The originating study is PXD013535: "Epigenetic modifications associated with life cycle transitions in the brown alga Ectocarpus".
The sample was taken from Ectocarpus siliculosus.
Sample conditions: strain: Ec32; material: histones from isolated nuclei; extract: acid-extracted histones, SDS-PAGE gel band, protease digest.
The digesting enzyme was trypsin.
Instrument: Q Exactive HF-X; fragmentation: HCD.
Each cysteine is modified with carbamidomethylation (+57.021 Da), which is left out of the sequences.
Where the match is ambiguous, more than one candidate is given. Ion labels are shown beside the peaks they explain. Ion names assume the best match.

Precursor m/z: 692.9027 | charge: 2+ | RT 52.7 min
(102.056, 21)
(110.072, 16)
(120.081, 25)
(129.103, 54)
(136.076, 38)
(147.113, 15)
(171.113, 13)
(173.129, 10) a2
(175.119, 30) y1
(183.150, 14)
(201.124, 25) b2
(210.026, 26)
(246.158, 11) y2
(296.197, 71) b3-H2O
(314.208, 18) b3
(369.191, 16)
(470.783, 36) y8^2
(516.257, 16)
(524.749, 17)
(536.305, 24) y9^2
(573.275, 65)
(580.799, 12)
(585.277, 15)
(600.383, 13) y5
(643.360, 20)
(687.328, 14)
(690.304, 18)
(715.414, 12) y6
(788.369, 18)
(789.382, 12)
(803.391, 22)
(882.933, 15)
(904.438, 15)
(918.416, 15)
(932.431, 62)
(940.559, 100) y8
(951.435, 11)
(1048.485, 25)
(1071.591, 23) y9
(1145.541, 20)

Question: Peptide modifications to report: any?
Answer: No modification to report.

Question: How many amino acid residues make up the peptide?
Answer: Residues: 12.

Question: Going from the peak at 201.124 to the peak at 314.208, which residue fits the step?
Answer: A difference of 113.084 is observed; it matches leucine or isoleucine (L/I), residue mass 113.084.

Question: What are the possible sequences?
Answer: {"VTIMPKDIQLAR": "almost certain"}